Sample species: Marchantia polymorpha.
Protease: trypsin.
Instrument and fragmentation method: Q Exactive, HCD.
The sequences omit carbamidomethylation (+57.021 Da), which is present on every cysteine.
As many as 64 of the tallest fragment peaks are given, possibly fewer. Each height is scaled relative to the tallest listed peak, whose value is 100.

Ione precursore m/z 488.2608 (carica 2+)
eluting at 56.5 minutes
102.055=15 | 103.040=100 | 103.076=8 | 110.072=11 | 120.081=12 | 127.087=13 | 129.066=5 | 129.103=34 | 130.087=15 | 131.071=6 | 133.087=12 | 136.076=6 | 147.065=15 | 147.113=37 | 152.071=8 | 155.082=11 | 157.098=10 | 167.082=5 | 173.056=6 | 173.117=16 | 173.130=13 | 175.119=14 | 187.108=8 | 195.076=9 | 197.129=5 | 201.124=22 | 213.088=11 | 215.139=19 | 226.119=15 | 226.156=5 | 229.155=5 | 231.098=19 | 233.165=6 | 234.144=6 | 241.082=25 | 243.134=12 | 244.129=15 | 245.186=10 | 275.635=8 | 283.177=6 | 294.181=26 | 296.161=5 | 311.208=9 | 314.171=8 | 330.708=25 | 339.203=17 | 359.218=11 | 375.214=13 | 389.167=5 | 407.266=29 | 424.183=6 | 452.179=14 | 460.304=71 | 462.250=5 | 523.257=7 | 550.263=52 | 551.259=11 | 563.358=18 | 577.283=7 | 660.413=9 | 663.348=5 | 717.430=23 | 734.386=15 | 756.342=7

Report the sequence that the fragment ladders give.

The 2+ precursor at m/z 488.2608 corresponds to a neutral mass of 974.507 Da.

y ladder as read from the C-terminus, with water plus a proton (19.018) as the base:
y1 147.113: +128.095 = K
y2 294.181: +147.068 = F
y3 407.266: +113.085 = L/I
y(n) 563.358: +156.092 = a gap that may be R, or G + V (this step gives no order)
y(n) 660.413: +97.055 = P
y(n) 717.430: +57.017 = G
Subtract the last y ion from the whole peptide (MH+): 258.08 = maybe E + E

What the steps support is (258.08 Da)GP(156.092 Da)LFK; they leave the rest open. Any L could be I.

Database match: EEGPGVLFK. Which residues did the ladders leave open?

- EE: calculated 258.085, observed 258.08
- GV: calculated 156.090, observed 156.092
Its calculated mass is 974.507 Da, and the precursor gives 974.507.

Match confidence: confident, 99%
Identified fragments:
147.113: y1
294.181: y2
407.266: y3
563.358: y5
660.413: y6
330.708: y6^2
717.430: y7
359.218: y7^2
129.103: y1-H2O
130.087: y1-NH3
241.082: b2-H2O
452.179: b5-H2O
102.055: a1
231.098: a2
120.081: immonium F